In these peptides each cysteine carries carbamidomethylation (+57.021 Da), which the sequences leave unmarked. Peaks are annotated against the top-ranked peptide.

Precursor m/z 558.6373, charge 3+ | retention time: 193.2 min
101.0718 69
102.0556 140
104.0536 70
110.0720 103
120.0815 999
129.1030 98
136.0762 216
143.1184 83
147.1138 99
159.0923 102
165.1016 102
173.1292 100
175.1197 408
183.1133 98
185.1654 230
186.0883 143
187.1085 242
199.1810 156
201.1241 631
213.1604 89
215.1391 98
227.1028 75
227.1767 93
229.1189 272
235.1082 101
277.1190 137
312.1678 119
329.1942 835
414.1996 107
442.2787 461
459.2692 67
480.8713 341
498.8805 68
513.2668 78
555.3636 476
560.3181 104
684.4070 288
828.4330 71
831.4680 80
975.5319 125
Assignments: 175.1197 is y1 +R; 329.1942 is y3 +PG; 165.1016 is y3²⁺; 442.2787 is y4 +L; 555.3636 is y5 +I; 684.4070 is y6 +E; 831.4680 is y7 +F; 975.5319 is y9 +GS; 229.1189 is b2 +DL; 414.1996 is b4 +GQ; 513.2668 is b5 +V; 312.1678 is y3-NH3; 201.1241 is a2; 186.0883 is int GQ; 187.1085 is int VS; 199.1810 is int IL-CO; 227.1767 is int IL; 235.1082 is int SF; 277.1190 is int FE; 101.0718 is immonium Q; 102.0556 is immonium E; 120.0815 is immonium F
Putative peptide: DLGQVSVGSFEILPGR
Match confidence: 0.99
Modified residues: none | Monoisotopic mass: 1672.8784 Da | Error: +6.9 ppm | Backbone bonds with an ion: 10 of 15 | Protein: 3'-5' exoribonuclease HELZ2 (HELZ2, Q9BYK8) | Measured neutral mass: 1672.890 Da

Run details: Sampled organism(s): Homo sapiens. Sample conditions: material: colorectal tissue, microdissected cells (FFPE); clinical group: cancer. Protein digestion was performed with trypsin. Acquired with HCD fragmentation.